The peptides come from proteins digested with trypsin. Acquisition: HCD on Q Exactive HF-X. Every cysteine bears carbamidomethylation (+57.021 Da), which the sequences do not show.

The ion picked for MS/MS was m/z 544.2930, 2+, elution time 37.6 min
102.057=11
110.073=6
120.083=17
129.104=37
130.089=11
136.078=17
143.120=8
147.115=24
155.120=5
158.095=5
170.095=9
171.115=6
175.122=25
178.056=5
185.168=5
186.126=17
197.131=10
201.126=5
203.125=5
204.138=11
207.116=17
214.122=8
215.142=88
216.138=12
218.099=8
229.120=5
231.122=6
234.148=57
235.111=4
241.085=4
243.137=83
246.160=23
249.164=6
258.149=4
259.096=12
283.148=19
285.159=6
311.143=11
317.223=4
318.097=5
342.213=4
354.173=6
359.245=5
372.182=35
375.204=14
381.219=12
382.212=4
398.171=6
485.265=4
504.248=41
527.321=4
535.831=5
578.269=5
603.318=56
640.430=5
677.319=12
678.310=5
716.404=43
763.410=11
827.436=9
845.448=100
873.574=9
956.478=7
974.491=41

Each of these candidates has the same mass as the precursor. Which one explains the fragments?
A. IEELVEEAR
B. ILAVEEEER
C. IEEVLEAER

A, that is, IEELVEEAR. Matched b and y ions per candidate: 11 for A, 2 for B and 8 for C.

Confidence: almost certain
What each peak is: 102.057 is imm. E; 158.095 is y1-NH3; 175.122 is y1; 201.126 is internal VE-CO; 215.142 is a2; 229.120 is internal VE; 241.085 is internal EE-H2O; 243.137 is b2; 246.160 is y2; 259.096 is internal EE; 354.173 is b3-H2O; 372.182 is b3; 375.204 is y3; 485.265 is b4; 504.248 is y4; 603.318 is y5; 716.404 is y6; 827.436 is y7-H2O; 845.448 is y7; 956.478 is y8-H2O; 974.491 is y8